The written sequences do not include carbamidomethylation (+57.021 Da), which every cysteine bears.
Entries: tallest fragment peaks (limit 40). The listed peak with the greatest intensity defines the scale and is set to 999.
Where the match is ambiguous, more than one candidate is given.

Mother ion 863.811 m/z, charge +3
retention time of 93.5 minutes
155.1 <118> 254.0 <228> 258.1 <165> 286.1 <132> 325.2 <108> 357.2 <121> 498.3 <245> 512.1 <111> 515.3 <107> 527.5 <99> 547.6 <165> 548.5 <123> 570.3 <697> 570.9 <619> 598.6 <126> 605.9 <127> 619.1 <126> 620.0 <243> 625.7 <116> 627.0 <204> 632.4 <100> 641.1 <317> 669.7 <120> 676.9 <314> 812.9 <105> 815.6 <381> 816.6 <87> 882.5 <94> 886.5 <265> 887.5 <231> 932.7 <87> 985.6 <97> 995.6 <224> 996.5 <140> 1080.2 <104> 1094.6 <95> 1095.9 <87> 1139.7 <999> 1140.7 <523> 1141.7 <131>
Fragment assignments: [(1139.7, "y11"), (570.3, "y11(2+)"), (1140.7, "y11 13C"), (815.6, "y7"), (641.1, "b12(2+)"), (886.5, "y8"), (498.3, "b9(2+) or y4-NH3"), (620.0, "y12(2+)"), (995.6, "b9"), (996.5, "b9 13C"), (286.1, "a3"), (515.3, "y4"), (985.6, "y9"), (1094.6, "b10 or b22(2+)"), (882.5, "b8"), (816.6, "y7 13C")]
Rank 1: TDPERGLILVEGAVPGVAGGWIQVR
Confidence: 0.90
Close rivals: none in contention
Modified residues: none
Theoretical neutral mass: 2588.4075 Da
Source protein: Large ribosomal subunit protein uL3 (rplC, A9W4Q1)
Observed mass: 2588.411 Da
Residues whose order the peaks leave open: T1-I8, V10-G12, P15-G16, G19-W21, I22-R25

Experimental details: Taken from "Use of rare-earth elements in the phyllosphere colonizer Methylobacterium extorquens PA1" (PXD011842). The sample originates from Methylorubrum extorquens PA1. Conditions of this sample: strain: PA1; material: bacterial cells. Proteins were subjected to digestion with trypsin. Mass spectrometer Orbitrap Fusion, fragmentation HCD. The fragment scans are low resolution (about ±0.5 m/z).